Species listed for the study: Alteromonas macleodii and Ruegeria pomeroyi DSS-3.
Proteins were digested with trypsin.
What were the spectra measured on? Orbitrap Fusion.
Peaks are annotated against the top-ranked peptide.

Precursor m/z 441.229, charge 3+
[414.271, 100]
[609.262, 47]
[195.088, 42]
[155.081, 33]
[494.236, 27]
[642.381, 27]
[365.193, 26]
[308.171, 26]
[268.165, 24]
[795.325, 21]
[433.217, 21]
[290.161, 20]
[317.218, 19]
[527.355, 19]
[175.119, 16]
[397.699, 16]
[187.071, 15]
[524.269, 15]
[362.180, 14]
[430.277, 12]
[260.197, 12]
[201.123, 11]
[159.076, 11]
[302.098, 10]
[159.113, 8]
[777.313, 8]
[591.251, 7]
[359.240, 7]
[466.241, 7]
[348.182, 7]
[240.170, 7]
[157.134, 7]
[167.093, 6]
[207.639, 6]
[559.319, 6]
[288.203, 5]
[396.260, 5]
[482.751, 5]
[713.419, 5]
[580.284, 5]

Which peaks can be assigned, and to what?
260.20 is y2; 317.22 is y3; 159.11 is y3²⁺; 414.27 is y4; 207.64 is y4²⁺; 527.36 is y5; 642.38 is y6; 713.42 is y7; 195.09 is b2; 308.17 is b3; 365.19 is b4; 494.24 is b5; 609.26 is b6; 795.33 is b8; 396.26 is y4-H2O; 290.16 is b3-H2O; 591.25 is b6-H2O; 777.31 is b8-H2O; 167.09 is a2; 466.24 is a5; 155.08 is internal-PG; 159.08 is internal-GE-CO; 187.07 is internal-GE; 268.17 is internal-LPG; 302.10 is internal-GED

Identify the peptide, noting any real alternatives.
HGIGEDADLPGLK (99%)